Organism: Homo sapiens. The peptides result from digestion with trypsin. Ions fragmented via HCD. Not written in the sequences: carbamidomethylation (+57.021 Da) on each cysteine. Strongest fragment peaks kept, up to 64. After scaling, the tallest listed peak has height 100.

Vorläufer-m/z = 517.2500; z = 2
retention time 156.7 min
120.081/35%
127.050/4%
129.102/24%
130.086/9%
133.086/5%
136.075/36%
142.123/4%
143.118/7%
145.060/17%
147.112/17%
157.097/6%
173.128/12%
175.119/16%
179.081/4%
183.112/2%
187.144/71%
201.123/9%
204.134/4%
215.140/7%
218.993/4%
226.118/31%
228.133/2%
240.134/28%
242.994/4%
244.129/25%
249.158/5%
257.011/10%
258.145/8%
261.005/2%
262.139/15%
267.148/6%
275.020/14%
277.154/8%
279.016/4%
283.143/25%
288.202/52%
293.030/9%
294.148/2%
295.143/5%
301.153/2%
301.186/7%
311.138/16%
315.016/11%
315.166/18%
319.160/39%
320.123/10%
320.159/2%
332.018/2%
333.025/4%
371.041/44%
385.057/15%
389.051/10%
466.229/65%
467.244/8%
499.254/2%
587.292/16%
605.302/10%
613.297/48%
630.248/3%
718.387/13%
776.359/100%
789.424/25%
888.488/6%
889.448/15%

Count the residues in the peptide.
8 amino acid residues.

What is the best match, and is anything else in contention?
(+43.01)-TIYFFGDK
ID confidence: 99%

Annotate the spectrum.
mz,ion
776.36,y6
466.23,y4
613.30,y5
319.16,y3
136.08,immonium Y
120.08,immonium F
240.13,b2-H2O
283.14,int(YF-CO)
244.13,y2-H2O
129.10,y1-H2O
145.06,b1
147.11,y1
311.14,int(YF)
889.45,y7
262.14,y2
320.12,int(FGD)
130.09,y1-NH3
258.15,b2
277.15,int(IY)
267.15,int(FF-CO)
249.16,int(IY-CO)
295.14,int(FF)
301.15,y3-H2O

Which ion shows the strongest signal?
m/z 776.359 is labelled y6, which refers to the last 6 residues (YFFGDK), charge 1+.

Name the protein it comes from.
Phosphomannomutase 2 (PMM2, O15305), residues 203 to 210.